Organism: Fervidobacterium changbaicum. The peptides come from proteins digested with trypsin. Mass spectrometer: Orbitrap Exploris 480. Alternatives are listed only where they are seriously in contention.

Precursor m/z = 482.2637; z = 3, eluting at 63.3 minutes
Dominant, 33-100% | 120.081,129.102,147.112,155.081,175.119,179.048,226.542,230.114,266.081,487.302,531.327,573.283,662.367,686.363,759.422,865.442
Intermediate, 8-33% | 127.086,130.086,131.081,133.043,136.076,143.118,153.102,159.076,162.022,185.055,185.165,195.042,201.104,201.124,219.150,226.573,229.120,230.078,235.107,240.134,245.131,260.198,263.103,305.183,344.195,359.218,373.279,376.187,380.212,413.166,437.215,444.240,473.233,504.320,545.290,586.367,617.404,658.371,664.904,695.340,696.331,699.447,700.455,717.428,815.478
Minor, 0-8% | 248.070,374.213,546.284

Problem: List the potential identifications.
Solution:
- RGMVELPMGVTVR [99%]

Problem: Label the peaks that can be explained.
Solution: 175.119 [y1]; 380.212 [y7++]; 444.240 [b4]; 531.327 [y5]; 545.290 [a5]; 573.283 [b5]; 658.371 [a6]; 662.367 [y6]; 686.363 [b6]; 759.422 [y7]
Looks chimeric with: FDIVLAQR (2+), giving 263.103 [b2]; 374.213 [y3]; 376.187 [b3]; 487.302 [y4]; 586.367 [y5]